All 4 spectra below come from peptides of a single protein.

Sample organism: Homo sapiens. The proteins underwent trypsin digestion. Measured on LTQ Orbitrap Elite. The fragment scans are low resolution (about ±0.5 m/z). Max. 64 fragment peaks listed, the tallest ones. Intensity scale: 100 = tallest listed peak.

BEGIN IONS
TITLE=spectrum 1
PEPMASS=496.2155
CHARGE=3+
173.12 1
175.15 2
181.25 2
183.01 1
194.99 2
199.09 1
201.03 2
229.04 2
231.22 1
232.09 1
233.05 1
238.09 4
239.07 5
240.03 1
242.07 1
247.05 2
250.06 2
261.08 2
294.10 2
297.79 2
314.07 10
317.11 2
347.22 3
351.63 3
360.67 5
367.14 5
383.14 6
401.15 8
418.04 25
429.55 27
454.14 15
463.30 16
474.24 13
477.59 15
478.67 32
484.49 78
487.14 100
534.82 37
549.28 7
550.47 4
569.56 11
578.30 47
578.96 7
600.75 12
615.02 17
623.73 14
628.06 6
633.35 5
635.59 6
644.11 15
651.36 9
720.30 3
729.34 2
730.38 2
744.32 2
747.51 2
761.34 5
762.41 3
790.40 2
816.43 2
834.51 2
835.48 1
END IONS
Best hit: EAMSAYNSHEEGR(+6)
Confidence in the match: 0.99
What each peak is:
y2+ +GR(+6): 238.09
y3+ +E: 367.14
y5+ +HE: 633.35
y5++: 317.11
y6+ +S: 720.30
y6++: 360.67
y7++ +N: 418.04
y9++ +AY: 534.82
y10++ +S: 578.30
y11++ +M: 644.11
y11+++: 429.55
b2+ +EA: 201.03
b3-H2O+: 314.07
b4-H2O+: 401.15
b9-H2O++: 487.14
y10-H2O++ or y10-NH3++: 569.56

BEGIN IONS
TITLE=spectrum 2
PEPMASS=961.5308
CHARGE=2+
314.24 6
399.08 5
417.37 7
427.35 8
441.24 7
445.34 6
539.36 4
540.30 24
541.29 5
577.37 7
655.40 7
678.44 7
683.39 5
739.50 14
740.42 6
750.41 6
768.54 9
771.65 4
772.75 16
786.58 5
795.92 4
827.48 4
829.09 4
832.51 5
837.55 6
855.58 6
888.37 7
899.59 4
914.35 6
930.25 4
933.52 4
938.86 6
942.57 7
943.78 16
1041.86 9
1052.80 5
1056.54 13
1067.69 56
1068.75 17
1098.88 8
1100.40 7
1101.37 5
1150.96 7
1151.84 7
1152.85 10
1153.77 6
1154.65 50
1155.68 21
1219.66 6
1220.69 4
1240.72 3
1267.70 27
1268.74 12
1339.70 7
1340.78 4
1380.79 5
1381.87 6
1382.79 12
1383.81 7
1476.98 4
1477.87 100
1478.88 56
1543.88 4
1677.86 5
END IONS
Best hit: FPSLPILSPALMDVPYR(+6)
Confidence in the match: 0.99
What each peak is:
y3+ +PYR(+6): 441.24
y4+ +V: 540.30
y6+ +MD: 786.58
y7+ +L: 899.59
y9+ +PA: 1067.69
y10+ +S: 1154.65
y11+ +L: 1267.70
y12+ +I: 1380.79
y13+ +P: 1477.87
y13++: 739.50
y14++ +L: 795.92
b4+: 445.34
b7+ +PIL: 768.54
b8+ +S: 855.58
b13+: 1382.79
b3-H2O+: 314.24
b4-H2O+: 427.35
b7-H2O+: 750.41
b8-H2O+: 837.55
a4+: 417.37
y4+ 13C: 541.29
y9+ 13C: 1068.75
y10+ 13C: 1155.68
y11+ 13C: 1268.74
b13+ 13C: 1383.81
y13+ 13C: 1478.88

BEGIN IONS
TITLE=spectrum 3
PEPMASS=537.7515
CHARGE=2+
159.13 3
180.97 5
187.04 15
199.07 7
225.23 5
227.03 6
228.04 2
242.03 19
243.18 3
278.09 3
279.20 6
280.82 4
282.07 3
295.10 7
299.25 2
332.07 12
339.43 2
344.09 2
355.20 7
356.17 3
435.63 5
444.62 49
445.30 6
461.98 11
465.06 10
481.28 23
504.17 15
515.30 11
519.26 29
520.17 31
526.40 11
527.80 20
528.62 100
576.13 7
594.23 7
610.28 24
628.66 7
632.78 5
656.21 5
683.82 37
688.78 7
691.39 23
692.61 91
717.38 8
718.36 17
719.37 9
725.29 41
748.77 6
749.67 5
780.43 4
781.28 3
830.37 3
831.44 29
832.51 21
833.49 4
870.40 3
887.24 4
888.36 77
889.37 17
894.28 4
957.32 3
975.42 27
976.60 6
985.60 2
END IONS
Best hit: VSYDEWNR(+6)
Confidence in the match: 0.99
What each peak is:
y1+ +R(+6): 180.97
y2+ +N: 295.10
y3+ +W: 481.28
y4+ +E: 610.28
y5+ +D: 725.29
y6+ +Y: 888.36
y6++: 444.62
y7+ +S: 975.42
b2+ +VS: 187.04
b4+ +YD: 465.06
b5+ +E: 594.23
b6+ +W: 780.43
b7+ +N: 894.28
y2-NH3+: 278.09
y6-H2O+: 870.40
y7-H2O+: 957.32
b3-H2O+: 332.07
b5-H2O+: 576.13
precursor-H2O++: 528.62
b6+ 13C: 781.28
y6+ 13C: 889.37
y7+ 13C: 976.60

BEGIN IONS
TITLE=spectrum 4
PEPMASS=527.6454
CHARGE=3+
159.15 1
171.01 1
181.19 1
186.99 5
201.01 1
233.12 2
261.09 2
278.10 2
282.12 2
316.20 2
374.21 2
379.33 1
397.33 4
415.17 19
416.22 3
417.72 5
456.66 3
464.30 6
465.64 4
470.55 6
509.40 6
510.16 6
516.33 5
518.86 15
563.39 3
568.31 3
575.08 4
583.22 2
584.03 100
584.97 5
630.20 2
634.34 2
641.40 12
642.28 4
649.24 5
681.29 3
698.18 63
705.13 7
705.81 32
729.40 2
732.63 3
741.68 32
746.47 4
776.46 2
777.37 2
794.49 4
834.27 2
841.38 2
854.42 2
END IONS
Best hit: VSLDPHAQVAVGILR(+6)
Confidence in the match: 0.99
What each peak is:
y4+: 464.30
y5+ +V: 563.39
y6+ +A: 634.34
y11++: 584.03
y12++ +D: 641.40
y13++ +L: 698.18
y14++ +S: 741.68
b2+ +VS: 186.99
b4+ +LD: 415.17
b6+ +PH: 649.24
b4+ 13C: 416.22

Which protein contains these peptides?
Glycogen debranching enzyme (AGL, P35573).